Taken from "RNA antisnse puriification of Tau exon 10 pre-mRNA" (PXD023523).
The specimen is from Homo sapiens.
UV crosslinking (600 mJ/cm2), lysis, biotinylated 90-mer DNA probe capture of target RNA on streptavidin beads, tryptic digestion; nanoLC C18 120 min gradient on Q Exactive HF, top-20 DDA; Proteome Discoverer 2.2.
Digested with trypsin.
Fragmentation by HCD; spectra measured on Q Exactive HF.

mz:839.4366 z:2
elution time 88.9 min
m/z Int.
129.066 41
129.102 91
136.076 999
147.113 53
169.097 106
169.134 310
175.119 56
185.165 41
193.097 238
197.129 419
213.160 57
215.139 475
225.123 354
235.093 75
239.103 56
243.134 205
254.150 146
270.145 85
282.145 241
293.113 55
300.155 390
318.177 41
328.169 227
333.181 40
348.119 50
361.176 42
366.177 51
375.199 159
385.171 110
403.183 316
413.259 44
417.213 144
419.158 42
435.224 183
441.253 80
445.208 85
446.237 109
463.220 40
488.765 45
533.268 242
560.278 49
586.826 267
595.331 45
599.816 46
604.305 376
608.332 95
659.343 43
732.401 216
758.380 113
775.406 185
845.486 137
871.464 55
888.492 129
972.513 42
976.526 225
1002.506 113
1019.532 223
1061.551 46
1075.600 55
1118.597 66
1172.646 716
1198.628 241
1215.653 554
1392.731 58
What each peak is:
m/z 129.066: int AG
m/z 129.102: y1-H2O
m/z 136.076: imm(Y)
m/z 147.113: y1
m/z 169.134: int PV-CO
m/z 197.129: int PV
m/z 215.139: a2
m/z 225.123: b2-H2O
m/z 243.134: b2
m/z 282.145: b3-H2O
m/z 300.155: b3
m/z 318.177: y4
m/z 328.169: int PVM
m/z 375.199: y5
m/z 417.213: int GYPV
m/z 435.224: a4
m/z 441.253: int PVMI
m/z 445.208: b4-H2O
m/z 446.237: y6
m/z 463.220: b4
m/z 533.268: y7
m/z 560.278: b5
m/z 599.816: y13-NH3(2+)
m/z 604.305: y8
m/z 608.332: y13(2+)
m/z 659.343: b6
m/z 758.380: y9-NH3
m/z 775.406: y9
m/z 871.464: y10-NH3
m/z 888.492: y10
m/z 1002.506: y11-NH3
m/z 1019.532: y11
m/z 1118.597: y12
m/z 1198.628: y13-NH3
m/z 1215.653: y13
Hits:
1. EIGYPVMIK[Carbamyl]ASAGGGGK [90%]
Formula: C73H120N20O23S
Explained intensity: 67%
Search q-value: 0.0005
From protein: Propionyl-CoA carboxylase alpha chain, mitochondrial (PCCA, P05165)
Protein positions: 211-227
Taxon: Homo sapiens
Measured neutral mass: 1676.859 Da